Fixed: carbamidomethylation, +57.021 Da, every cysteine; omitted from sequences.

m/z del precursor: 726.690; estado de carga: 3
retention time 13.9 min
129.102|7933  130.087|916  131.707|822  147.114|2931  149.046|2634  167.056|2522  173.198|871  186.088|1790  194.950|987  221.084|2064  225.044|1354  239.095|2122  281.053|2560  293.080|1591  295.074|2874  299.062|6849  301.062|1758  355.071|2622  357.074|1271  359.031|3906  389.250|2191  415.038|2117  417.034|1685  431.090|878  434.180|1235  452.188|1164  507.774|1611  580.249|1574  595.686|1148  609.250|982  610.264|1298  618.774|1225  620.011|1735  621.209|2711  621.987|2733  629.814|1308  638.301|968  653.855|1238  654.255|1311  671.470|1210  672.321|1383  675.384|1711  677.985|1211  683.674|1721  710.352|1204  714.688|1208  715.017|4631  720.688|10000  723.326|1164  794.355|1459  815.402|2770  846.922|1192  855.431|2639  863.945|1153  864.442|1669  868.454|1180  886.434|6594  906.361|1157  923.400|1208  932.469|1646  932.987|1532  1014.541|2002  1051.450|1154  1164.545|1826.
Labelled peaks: y1 147.114; y3 389.250; y7 815.402; y8 886.434; y9 1014.541; y9^2 507.774; y15^2 863.945; y16^2 932.469; y16^3 621.987; y18^3 683.674; b4 452.188; b5 580.249; b7 794.355; b8 923.400; b9 1051.450; b10 1164.545; y1-18 129.102; y1-17 130.087; y6-18 710.352; y15-17^2 855.431; b4-18 434.180; b8-17 906.361; b11-17^2 638.301; precursor-18^3 720.688; y15^2 isotope 864.442
What it could be: {"EGQHQDVEQLKASHSDNKK": "near certain"}
Mods: none; Calculated monoisotopic mass: 2177.0461 Da; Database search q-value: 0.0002; Taxon: Dicentrarchus labrax; Precursor neutral mass: 2177.048 Da

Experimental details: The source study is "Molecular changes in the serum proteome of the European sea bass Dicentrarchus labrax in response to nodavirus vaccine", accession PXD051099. This one is from Dicentrarchus labrax. The proteins had been digested by trypsin. The mass spectrometer used for acquisition was Orbitrap Exploris 480.